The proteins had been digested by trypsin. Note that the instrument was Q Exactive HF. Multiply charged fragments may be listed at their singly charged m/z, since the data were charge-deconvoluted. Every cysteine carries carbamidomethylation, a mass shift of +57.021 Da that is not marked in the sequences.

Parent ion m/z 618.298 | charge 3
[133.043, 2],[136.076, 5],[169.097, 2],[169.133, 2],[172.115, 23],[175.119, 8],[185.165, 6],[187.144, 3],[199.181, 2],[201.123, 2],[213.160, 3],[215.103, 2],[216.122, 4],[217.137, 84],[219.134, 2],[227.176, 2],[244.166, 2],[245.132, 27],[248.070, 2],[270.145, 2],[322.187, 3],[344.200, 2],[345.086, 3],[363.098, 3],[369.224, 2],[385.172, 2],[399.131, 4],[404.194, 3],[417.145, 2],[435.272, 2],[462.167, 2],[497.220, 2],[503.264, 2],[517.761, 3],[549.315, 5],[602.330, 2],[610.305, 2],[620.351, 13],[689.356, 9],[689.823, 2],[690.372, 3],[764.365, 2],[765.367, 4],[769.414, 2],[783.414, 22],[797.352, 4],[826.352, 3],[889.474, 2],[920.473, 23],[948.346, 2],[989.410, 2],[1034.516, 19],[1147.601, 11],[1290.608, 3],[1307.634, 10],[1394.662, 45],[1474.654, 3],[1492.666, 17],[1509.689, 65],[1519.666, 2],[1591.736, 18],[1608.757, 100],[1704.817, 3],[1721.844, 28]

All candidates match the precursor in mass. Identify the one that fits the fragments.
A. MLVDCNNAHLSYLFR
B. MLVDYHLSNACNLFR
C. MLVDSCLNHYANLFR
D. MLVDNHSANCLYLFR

Best fit: C
A count of matched b and y ions gives 9 for A, 10 for B, 17 for C and 10 for D.

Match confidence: 0.99
Assignments: immonium C(cam) = 133.043 | immonium Y = 136.076 | y1 = 175.119 | int(LV-CO) = 185.165 | int(LV) = 213.160 | int(VD) = 215.103 | a2 = 217.137 | b2 = 245.132 | int(SC) = 248.070 | y2 = 322.187 | b3 = 344.200 | int(DSC-H2O) = 345.086 | int(DSC) = 363.098 | y3 = 435.272 | int(VDSC) = 462.167 | y8++ = 517.761 | y4 = 549.315 | y5 = 620.351 | y6 = 783.414 | y7 = 920.473 | y8 = 1034.516 | y9 = 1147.601 | y10-NH3 = 1290.608 | y10 = 1307.634 | y11 = 1394.662 | y12-NH3 = 1492.666 | y12 = 1509.689 | y13-NH3 = 1591.736 | y13 = 1608.757 | y14-NH3 = 1704.817 | y14 = 1721.844